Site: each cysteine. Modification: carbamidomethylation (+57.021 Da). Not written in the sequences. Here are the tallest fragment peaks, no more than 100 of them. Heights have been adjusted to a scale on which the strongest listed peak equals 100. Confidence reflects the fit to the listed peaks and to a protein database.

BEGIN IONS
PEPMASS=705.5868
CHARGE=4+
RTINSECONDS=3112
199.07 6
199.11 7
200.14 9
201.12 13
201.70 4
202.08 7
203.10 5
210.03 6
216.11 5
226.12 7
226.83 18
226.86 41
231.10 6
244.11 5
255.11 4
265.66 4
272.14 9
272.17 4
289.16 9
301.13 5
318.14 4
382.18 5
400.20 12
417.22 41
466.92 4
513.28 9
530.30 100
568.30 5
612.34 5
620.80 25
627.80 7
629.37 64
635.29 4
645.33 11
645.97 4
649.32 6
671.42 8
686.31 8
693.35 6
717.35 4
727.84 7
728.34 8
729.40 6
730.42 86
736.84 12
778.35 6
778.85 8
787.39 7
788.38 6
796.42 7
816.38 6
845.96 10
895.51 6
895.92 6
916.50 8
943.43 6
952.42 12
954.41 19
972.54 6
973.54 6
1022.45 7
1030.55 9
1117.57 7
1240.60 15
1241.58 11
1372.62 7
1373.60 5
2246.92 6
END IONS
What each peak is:
289.16  y2
417.22  y3
530.30  y4
265.66  y4++
629.37  y5
730.42  y6
916.50  y7
973.54  y8
1030.55  y9
1117.57  y10
1240.60  b10
620.80  b10++
686.31  b11++
736.84  b12++
952.42  b17++
635.29  b17+++
272.14  y2-NH3
400.20  y3-NH3
513.28  y4-NH3
612.34  y5-NH3
727.84  b12-H2O++
728.34  b12-NH3++
778.35  b13-H2O++
778.85  b13-NH3++
943.43  b17-H2O++
200.14  int AK
201.12  int TV
202.08  int SGG
203.10  int TT
216.11  int GW-CO
231.10  int TE
244.11  int GW
301.13  int GGW
Interpretation: SAKPYRVYCDMTTESGGWTVIQNR
Conf.: 99%
Not ruled out: nothing close
PTMs: only the fixed ones
Mass error: +0.5 ppm
Bonds covered: 12 of 23
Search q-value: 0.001
From protein: Fibrinogen beta chain (FGB, F6PH38)
Protein's organism: Equus caballus
Observed mass: 2818.318 Da
Order not fixed by the main ion series: S1-D10, T13-E14, N23-R24

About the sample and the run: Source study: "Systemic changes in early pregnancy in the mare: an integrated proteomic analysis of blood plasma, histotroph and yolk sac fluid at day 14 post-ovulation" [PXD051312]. The sample is from Equus caballus. Plasma lysed in Na2CO3 with inhibitors, sonicated, urea/thiourea denatured, reduced (DTT), alkylated (iodoacetamide), Lys-C/trypsin digested, lipids precipitated with formic acid, desalted; processed in batches of 12; LC-MS/MS on Orbitrap (Exactive Plus / Exploris 480). The sample: health: non-pregnant; time: day 14 post-ovulation. Enzyme: trypsin. Fragmentation | HCD.